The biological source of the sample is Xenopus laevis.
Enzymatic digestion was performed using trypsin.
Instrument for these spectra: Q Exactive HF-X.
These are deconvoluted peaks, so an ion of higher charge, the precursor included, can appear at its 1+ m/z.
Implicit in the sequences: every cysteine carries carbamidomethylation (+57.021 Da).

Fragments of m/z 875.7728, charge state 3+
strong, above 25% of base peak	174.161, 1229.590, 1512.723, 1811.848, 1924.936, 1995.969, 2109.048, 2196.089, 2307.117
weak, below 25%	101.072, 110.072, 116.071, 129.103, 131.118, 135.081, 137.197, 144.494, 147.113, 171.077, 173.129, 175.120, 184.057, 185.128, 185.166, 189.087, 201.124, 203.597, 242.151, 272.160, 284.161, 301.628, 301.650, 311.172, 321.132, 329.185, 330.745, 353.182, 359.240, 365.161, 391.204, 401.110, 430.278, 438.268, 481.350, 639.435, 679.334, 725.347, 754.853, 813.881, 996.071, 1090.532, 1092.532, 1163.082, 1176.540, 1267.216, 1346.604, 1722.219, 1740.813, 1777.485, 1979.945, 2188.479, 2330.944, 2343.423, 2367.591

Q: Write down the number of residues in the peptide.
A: 23 amino acid residues.

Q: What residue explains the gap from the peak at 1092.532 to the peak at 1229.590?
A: Gap 137.058: histidine (H), residue mass 137.059.

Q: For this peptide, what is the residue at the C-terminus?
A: It is arginine (R).

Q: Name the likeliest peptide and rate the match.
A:
1) STLQSLAIANNPWHCTCQLAALR | 99%

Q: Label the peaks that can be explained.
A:
m/z 101.072: Imm-Q
m/z 110.072: Imm-H
m/z 171.077: b2-H2O
m/z 173.129: int. SL-CO
m/z 175.120: y1
m/z 185.128: int. LA
m/z 189.087: b2
m/z 201.124: int. SL
m/z 242.151: int. LQ
m/z 272.160: int. SLA
m/z 284.161: b3-H2O
m/z 311.172: int. LQS-H2O
m/z 329.185: int. LQS
m/z 359.240: y3
m/z 430.278: y4
m/z 813.881: y13^2+
m/z 1092.532: y9
m/z 1229.590: y10
m/z 1512.723: y12
m/z 1740.813: y14
m/z 1811.848: y15
m/z 1924.936: y16
m/z 1995.969: y17
m/z 2109.048: y18
m/z 2196.089: y19
m/z 2307.117: y20-NH3

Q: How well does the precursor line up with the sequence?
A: From the calculated m/z, 875.7723, an error of +0.5 ppm follows.

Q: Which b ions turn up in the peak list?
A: b2.

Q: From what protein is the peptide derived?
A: Chondroadherin (chad.L, A0A1L8EU97), residues 291 to 313.